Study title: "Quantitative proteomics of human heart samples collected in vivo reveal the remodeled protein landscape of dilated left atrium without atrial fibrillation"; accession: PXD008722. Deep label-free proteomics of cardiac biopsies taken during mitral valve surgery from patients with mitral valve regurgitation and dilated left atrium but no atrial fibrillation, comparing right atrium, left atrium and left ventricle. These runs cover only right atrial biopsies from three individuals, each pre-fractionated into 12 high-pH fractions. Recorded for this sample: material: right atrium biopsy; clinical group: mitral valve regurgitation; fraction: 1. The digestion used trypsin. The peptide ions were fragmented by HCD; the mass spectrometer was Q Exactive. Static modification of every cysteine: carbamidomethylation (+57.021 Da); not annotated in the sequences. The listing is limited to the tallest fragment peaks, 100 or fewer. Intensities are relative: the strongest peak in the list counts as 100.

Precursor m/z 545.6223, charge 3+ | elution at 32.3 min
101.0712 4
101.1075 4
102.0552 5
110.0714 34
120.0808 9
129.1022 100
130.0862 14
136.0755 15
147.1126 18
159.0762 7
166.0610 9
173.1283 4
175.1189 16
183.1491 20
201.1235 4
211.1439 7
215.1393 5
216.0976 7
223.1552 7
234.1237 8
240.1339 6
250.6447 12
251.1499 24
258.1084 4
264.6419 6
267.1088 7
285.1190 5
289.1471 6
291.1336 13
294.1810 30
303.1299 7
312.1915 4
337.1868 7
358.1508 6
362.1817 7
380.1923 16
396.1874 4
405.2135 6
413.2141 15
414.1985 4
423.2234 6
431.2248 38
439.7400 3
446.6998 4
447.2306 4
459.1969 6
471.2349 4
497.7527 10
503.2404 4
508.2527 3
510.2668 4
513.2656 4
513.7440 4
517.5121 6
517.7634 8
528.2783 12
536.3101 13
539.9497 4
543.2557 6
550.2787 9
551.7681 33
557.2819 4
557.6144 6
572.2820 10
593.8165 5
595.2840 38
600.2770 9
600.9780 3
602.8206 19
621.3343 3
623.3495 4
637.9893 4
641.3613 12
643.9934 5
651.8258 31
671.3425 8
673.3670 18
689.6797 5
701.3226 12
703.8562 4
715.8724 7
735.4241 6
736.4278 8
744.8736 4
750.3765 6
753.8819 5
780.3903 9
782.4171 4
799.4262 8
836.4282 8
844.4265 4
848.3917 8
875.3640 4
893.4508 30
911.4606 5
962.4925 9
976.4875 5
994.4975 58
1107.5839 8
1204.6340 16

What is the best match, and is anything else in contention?
KTGGSPITGYHLEFK
Confidence in the match: confident

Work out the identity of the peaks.
101.11 → a1
102.06 → imm(E)
110.07 → imm(H)
120.08 → imm(F)
129.10 → y1-H2O
130.09 → y1-NH3
136.08 → imm(Y)
147.11 → y1
159.08 → int TG
183.15 → int PI-CO
211.14 → int PI
215.14 → int IT
216.10 → int TGG
223.16 → int HL-CO
251.15 → int HL
264.64 → b6(2+)
294.18 → y2
303.13 → int TGGS
312.19 → int PIT
337.19 → y5(2+)
358.15 → int GYH
362.18 → int HLE-H2O
380.19 → int HLE
405.21 → y3-H2O
413.21 → b5-H2O
414.20 → b5-NH3
423.22 → y3
431.22 → b5
447.23 → y7(2+)
459.20 → int TGYH
471.23 → int GYHL
497.75 → y8(2+)
510.27 → b6-H2O
528.28 → b6
536.31 → y4
539.95 → prec-NH3(3+)
543.26 → int YHLE
550.28 → b11(2+)
593.82 → y10-H2O(2+)
602.82 → y10(2+)
623.35 → b7-H2O
641.36 → b7
671.34 → b13(2+)
673.37 → y5
744.87 → b14(2+)
753.88 → y14(2+)
799.43 → b9
836.43 → y6
893.45 → y7
962.49 → b10
976.49 → y8-H2O
994.50 → y8
1107.58 → y9
1204.63 → y10

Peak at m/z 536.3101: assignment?
Ion y4 is the peak at m/z 536.3101: the last 4 residues (LEFK), charge 1+.

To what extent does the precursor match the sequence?
theoretical_mz=545.6227; error=-0.8 ppm.

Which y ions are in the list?
y1, y2, y3, y4, y5, y6, y7, y8, y9, y10 and y14.

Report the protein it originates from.
Titin (TTN, Q8WZ42), residues 21128 to 21142.